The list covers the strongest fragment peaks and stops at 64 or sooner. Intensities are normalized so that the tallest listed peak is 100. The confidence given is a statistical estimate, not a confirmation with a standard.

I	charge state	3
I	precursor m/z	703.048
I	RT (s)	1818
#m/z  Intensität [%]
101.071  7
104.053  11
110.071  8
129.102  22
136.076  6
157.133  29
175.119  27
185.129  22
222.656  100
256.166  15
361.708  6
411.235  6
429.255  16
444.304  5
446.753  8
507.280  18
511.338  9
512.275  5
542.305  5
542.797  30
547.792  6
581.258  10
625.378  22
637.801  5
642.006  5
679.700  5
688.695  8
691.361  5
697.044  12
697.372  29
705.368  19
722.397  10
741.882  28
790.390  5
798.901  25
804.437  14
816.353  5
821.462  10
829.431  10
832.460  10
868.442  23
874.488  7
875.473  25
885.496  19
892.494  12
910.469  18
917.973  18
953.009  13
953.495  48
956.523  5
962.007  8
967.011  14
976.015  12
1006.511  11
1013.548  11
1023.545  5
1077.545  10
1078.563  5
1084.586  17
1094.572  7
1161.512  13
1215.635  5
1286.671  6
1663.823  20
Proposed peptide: ALAVRNPYQAMAVYDRLR - 0.99
Modified residues: none
Bond coverage: 13 of 17
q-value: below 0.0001
Protein's organism: Akkermansia muciniphila
Precursor neutral mass: 2106.122 Da
Order not shown by the fragments: A1-L2, V4-R5, P7-Y8, Y14-D15
Labelled peaks:
ion	m/z
imm Q	101.071
imm M	104.053
imm Y	136.076
a2	157.133
y1	175.119
b2	185.129
y3++	222.656
b3	256.166
y6++	411.235
y3	444.304
y7++	446.753
b9++	507.280
b5	511.338
y8++	512.275
y4-NH3	542.305
b10++	542.797
y9++	547.792
b6	625.378
precursor-H2O+++	697.044
precursor-NH3+++	697.372
y5-NH3	705.368
y5	722.397
y12++	741.882
y13-NH3++	790.390
y13++	798.901
y6-NH3	804.437
y6	821.462
y14-NH3++	868.442
y7-H2O	874.488
y7-NH3	875.473
b8	885.496
y7	892.494
b16++	910.469
y15-NH3++	917.973
y16-H2O++	953.009
y16-NH3++	953.495
y16++	962.007
b17++	967.011
y8-NH3	1006.511
b9	1013.548
y8	1023.545
y9-NH3	1077.545
b10	1084.586
y9	1094.572
b11	1215.635
b12	1286.671
b15	1663.823

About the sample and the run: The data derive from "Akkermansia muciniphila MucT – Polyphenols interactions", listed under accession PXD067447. The material is from Akkermansia muciniphila ATCC BAA-835. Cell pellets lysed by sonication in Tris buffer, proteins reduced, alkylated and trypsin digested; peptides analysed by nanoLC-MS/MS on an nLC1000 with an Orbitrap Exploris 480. The sample: strain: MucT (ATCC BAA-835); material: cells; medium: basal medium; treatment: vehicle control; time: 21 h. Digestion: trypsin. Acquisition: HCD on Orbitrap Exploris 480.